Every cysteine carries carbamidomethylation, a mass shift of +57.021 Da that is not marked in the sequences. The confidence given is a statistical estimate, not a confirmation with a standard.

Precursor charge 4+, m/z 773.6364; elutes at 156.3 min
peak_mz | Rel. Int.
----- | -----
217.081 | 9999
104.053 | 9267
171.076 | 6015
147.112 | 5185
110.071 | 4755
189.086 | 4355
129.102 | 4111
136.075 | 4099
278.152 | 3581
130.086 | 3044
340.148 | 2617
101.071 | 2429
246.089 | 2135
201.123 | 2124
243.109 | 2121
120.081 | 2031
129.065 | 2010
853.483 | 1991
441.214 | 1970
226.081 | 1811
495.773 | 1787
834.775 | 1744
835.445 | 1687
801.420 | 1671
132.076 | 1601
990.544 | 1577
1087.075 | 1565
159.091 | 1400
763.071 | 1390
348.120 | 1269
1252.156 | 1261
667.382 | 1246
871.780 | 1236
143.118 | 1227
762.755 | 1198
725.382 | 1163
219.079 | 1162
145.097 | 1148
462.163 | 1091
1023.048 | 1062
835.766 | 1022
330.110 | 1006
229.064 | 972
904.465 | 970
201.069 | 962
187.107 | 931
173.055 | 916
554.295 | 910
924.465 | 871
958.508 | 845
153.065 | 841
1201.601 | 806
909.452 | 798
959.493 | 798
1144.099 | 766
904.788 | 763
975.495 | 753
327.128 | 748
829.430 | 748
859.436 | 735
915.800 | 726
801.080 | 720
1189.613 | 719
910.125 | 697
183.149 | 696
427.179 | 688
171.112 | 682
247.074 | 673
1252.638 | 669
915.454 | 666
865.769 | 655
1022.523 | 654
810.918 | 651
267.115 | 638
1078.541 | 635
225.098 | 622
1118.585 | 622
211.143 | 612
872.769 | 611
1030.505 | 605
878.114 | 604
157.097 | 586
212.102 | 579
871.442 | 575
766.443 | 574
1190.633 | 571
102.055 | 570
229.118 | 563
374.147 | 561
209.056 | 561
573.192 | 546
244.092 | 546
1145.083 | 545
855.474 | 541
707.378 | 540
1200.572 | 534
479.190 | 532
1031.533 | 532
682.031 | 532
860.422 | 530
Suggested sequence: TDMNQTDIEQTIRDQIAQHSVLLYMK (99%)
Mods: none
Backbone bonds with an ion: 18 of 25
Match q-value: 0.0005
Observed mass: 3090.516 Da
Residues whose order the peaks leave open: T1-D2, T11-A17
Marked peaks: y1 at 147.112, y2 at 278.152, y3 at 441.214, y4 at 554.295, y5 at 667.382, y6 at 766.443, y7 at 853.483, y8 at 990.544, y8 2+ at 495.773, y9 at 1118.585, y16 2+ at 958.508, y17 3+ at 682.031, y18 2+ at 1087.075, y19 3+ at 762.755, y20 3+ at 801.080, y21 3+ at 834.775, b2 at 217.081, b3 at 348.120, b4 at 462.163, y1-H2O at 129.102, y1-NH3 at 130.086, y12-NH3 2+ at 707.378, y18-NH3 2+ at 1078.541, b3-H2O at 330.110, b5-NH3 at 573.192, a2 at 189.086, int SV at 187.107, int DI-CO at 201.123, int DM-CO at 219.079, int HS at 225.098, int DI at 229.118, int NQ at 243.109, int DQ at 244.092, int MN at 246.089, int DM at 247.074, int MNQ at 374.147, immonium Q at 101.071, immonium E at 102.055, immonium M at 104.053, immonium H at 110.071, immonium Y at 136.075, y20 3+ M+1 at 801.420

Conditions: The digestion used trypsin. How were the spectra acquired? On Q Exactive, using HCD.